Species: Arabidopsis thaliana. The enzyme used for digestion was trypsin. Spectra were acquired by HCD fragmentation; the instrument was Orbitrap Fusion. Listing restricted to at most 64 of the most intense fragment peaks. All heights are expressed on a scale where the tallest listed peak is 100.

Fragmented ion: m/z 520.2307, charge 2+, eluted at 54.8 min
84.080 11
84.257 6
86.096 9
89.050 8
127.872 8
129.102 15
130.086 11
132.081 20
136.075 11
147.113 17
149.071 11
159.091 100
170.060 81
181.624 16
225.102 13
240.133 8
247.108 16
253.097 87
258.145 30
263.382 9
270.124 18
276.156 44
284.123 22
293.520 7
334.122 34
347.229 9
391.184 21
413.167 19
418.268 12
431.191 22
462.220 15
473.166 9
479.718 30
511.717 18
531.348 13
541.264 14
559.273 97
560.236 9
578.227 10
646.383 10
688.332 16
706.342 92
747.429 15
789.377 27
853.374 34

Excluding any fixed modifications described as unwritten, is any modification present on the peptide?
Yes, as follows: oxidation on M2.

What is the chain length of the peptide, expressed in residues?
8 residues long.

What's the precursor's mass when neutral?
Mass (neutral) 1038.447 Da, computed as (m/z − 1.00728) × 2.

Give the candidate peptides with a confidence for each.
WM[Oxidation]FPADEK (confidence 0.99)

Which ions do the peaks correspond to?
y1 +K: 147.113
y2 +E: 276.156
y3 +D: 391.184
y4 +A: 462.220
y5 +P: 559.273
y6 +F: 706.342
y7 +M[Oxidation]: 853.374
b2 +WM[Oxidation]: 334.122
y1-H2O: 129.102
y1-NH3: 130.086
y2-H2O: 258.145
y5-H2O: 541.264
y6-H2O: 688.332
y7-CH4SO: 789.377
b2-CH4SO: 270.124
b4-H2O: 560.236
precursor-NH3++: 511.717
internal PAD: 284.123
internal PADE: 413.167
internal FPAD: 431.191
immonium K-NH3: 84.080
immonium W: 159.091

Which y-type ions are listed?
y1, y2, y3, y4, y5, y6 and y7.

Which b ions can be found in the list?
b2.

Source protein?
Cytochrome P450 98A3 (CYP98A3, O22203), residues 230 to 237; number of other genes with the same peptide: 1.

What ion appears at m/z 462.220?
The ion y4 accounts for m/z 462.220: the last 4 residues (ADEK), charge 1+.